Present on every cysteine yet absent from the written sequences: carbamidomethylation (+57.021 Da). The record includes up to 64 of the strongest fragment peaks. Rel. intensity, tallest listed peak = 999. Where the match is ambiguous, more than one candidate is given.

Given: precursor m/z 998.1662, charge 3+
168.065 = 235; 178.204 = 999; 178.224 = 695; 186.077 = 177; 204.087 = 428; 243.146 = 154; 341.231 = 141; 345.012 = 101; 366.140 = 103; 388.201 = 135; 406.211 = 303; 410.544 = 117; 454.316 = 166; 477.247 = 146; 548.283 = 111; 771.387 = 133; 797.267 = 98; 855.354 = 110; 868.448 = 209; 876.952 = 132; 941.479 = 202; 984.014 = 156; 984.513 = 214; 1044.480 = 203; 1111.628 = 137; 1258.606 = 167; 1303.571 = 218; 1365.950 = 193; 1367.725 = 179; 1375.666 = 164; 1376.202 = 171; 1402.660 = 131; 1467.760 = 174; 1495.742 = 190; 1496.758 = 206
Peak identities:
y6: 771.387
y9 +GTD: 1044.480
y11 +MQ: 1303.571
y12 +V: 1402.660
y23 2+: 1258.606
y25 2+ +YA: 1375.666
b3 +GGK: 243.146
b4 +Y: 406.211
b5 +A: 477.247
b6 +A: 548.283
b4-H2O: 388.201
prec 2+: 1496.758
Proposed peptide: GGKYAATSQVLLASKDVMQGTDEHVVCK
Est. probability: 90%
Modifications: only the fixed ones
Share of listed intensity explained: 28%
Stretches of unproven order: G1-K3, T7-D16, M18-Q19, G20-D22, E23-K28

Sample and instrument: Source species: Macaca mulatta. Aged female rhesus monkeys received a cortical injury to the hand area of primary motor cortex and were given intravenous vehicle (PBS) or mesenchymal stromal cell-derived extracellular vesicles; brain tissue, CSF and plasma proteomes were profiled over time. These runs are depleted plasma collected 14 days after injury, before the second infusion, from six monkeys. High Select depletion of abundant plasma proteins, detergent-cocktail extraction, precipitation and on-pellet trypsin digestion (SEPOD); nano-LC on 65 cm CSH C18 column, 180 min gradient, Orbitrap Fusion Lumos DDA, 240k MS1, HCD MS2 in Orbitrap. Sample details: material: depleted plasma; health: cortical injury of primary motor cortex; time: 14 days after injury (before second infusion). Proteolytic enzyme: trypsin. Spectra from Orbitrap Fusion Lumos, fragmentation method HCD.